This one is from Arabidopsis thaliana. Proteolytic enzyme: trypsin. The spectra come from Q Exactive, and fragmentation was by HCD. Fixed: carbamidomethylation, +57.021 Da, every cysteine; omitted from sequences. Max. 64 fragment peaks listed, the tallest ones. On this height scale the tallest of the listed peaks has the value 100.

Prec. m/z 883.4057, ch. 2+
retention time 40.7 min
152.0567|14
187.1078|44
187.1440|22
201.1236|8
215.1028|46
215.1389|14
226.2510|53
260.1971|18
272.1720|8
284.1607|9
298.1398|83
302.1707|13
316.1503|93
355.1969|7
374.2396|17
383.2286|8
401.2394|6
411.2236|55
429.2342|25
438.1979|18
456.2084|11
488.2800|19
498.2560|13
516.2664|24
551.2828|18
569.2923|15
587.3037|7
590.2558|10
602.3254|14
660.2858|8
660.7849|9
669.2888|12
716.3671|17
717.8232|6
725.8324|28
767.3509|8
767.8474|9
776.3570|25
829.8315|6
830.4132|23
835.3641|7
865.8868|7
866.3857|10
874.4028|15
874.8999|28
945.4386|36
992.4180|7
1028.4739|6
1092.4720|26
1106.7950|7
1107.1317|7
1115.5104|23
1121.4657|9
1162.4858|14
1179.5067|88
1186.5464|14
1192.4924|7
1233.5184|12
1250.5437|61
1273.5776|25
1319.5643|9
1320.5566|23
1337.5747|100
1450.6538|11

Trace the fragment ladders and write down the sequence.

The neutral mass is 1764.797 Da for the 2+ precursor at m/z 883.4057.

y series | from C-terminus | start H2O + H+ (19.018):
y2 260.1971: +241.1793 = a mass that would fit K + L/I
y3 374.2396: +114.0425 = N
y4 488.2800: +114.0404 = N
y5 602.3254: +114.0454 = N
y6 716.3671: +114.0417 = N
y7 830.4132: +114.0461 = N
y8 945.4386: +115.0254 = D
y9 1092.4720: +147.0334 = M(+15.99)
y10 1179.5067: +87.0347 = S
y11 1250.5437: +71.0370 = A
y12 1337.5747: +87.0310 = S
y13 1450.6538: +113.0791 = L/I
The gap from the last y ion to the whole peptide (MH+) is 315.15, which corresponds to a stretch that the mass alone does not identify

Take a proton (1.007) as the start and read the b series from the N-terminus:
b2 215.1028: +214.0955 = a mass that would fit D + V
b3 316.1503: +101.0475 = T
b4 429.2342: +113.0839 = L/I
b5 516.2664: +87.0322 = S
b6 587.3037: +71.0373 = A

So far the sequence reads [gap 214.0955]TLSASM(ox)DNNNNN[gap 241.1793], with masses in place of the unread parts. Each L may be isoleucine.

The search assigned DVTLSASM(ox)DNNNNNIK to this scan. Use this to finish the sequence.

Gap 214.0955 -> DV (214.095)
Gap 241.1793 -> IK (241.179)
The whole peptide comes to 1764.795 Da, against 1764.797 measured.

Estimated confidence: firm
Fragment annotation:
1337.5747 → y12
316.1503 → b3
1179.5067 → y10
298.1398 → b3-H2O
1250.5437 → y11
411.2236 → b4-H2O
215.1028 → b2
187.1078 → a2
945.4386 → y8
725.8324 → y13++
874.8999 → prec-H2O++ M+1
1092.4720 → y9
776.3570 → y14++
1273.5776 → y12-CH4SO
429.2342 → b4
516.2664 → b5
1320.5566 → y12-NH3
1115.5104 → y10-CH4SO
830.4132 → y7
187.1440 → int TL-CO
488.2800 → y4
260.1971 → y2
716.3671 → y6
374.2396 → y3
874.4028 → prec-H2O++
569.2923 → b6-H2O
1162.4858 → y10-NH3
602.3254 → y5
1186.5464 → y11-CH4SO
215.1389 → int TL
498.2560 → b5-H2O
302.1707 → int TLS
669.2888 → y12++
1233.5184 → y11-NH3
1450.6538 → y13
590.2558 → y10++
1319.5643 → y12-H2O
284.1607 → int TLS-H2O
767.8474 → y14-NH3++
660.7849 → y12-H2O++ M+1
201.1236 → int VT
660.2858 → y12-H2O++
767.3509 → y14-H2O++
587.3037 → b6
401.2394 → a4
1028.4739 → y9-CH4SO